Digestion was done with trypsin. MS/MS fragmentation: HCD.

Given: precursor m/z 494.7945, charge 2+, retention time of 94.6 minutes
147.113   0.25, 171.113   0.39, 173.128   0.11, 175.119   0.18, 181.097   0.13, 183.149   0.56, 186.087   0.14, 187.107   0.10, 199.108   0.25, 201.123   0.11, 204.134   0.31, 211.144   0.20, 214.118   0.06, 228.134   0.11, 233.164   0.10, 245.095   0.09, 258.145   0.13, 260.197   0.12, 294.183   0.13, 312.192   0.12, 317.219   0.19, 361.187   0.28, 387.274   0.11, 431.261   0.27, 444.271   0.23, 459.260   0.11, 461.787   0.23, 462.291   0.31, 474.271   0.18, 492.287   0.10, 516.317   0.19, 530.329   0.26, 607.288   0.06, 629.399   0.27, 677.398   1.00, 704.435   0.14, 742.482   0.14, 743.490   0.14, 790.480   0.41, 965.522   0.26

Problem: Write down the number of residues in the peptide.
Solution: Length: 9 residues.

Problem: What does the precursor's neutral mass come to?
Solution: 987.574 Da, i.e. (m/z − 1.00728) × 2.

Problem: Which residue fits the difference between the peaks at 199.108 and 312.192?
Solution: The separation is 113.084, consistent with leucine or isoleucine (L/I) at residue mass 113.084.

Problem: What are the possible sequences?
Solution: TPIFVNIGK (0.99)

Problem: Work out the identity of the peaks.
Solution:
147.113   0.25 [y1], 171.113   0.39 [a2], 173.128   0.11 [none], 175.119   0.18 [none], 181.097   0.13 [b2-H2O], 183.149   0.56 [internal PI-CO], 186.087   0.14 [none], 187.107   0.10 [y2-NH3], 199.108   0.25 [b2], 201.123   0.11 [none], 204.134   0.31 [y2], 211.144   0.20 [internal PI], 214.118   0.06 [internal VN], 228.134   0.11 [internal NI], 233.164   0.10 [none], 245.095   0.09 [none], 258.145   0.13 [none], 260.197   0.12 [none], 294.183   0.13 [b3-H2O], 312.192   0.12 [b3], 317.219   0.19 [y3], 361.187   0.28 [internal FVN], 387.274   0.11 [none], 431.261   0.27 [y4], 444.271   0.23 [y8^2], 459.260   0.11 [b4], 461.787   0.23 [none], 462.291   0.31 [none], 474.271   0.18 [internal IFVN], 492.287   0.10 [none], 516.317   0.19 [none], 530.329   0.26 [y5], 607.288   0.06 [none], 629.399   0.27 [none], 677.398   1.00 [y6], 704.435   0.14 [none], 742.482   0.14 [none], 743.490   0.14 [none], 790.480   0.41 [y7], 965.522   0.26 [none]
Likely co-fragmented peptide: M[+15.9949]PLIEVIR, 2+, precursor 493.79. Ions: y1 175.119, b2 245.095, y3 387.274, y4 516.317, y5 629.399, y6 742.482